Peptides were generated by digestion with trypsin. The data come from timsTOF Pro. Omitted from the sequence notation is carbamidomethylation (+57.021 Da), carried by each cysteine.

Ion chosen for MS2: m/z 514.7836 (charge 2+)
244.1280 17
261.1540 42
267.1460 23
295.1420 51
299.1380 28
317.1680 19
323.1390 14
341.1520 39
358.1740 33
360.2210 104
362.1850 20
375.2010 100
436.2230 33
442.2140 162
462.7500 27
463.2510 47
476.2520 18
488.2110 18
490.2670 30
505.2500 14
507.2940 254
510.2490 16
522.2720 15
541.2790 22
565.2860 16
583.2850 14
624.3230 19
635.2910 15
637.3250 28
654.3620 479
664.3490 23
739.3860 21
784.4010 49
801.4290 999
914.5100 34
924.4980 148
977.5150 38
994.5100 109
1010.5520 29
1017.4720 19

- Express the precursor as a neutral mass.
  1027.553 Da, calculated as (m/z − 1.00728) × 2.

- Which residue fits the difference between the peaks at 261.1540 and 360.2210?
  It works out to 99.0670, which fits valine (V) (residue mass 99.0684).

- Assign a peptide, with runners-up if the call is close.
  NLFFFVNK
Assignment confidence: very high, 99%
Also possible: none in contention

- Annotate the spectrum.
  y6 = 801.4290, y5 = 654.3620, y4 = 507.2940, FFF internal = 442.2140, y3 = 360.2210, b3 = 375.2010, FF internal = 295.1420, y6-NH3 = 784.4010, y2 = 261.1540, y7 = 914.5100, b3-NH3 = 358.1740, y4-NH3 = 490.2670, y5-NH3 = 637.3250, FFFV internal = 541.2790, y2-NH3 = 244.1280, b4 = 522.2720, b4-NH3 = 505.2500

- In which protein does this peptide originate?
  SusC/RagA family TonB-linked outer membrane protein (BKM63_11320, A0A1J7CKU4), residues 987 to 994.

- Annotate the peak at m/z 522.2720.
  m/z 522.2720 = b4; the first 4 residues (NLFF), charge 1+.

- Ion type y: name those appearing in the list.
  y2, y3, y4, y5, y6 and y7.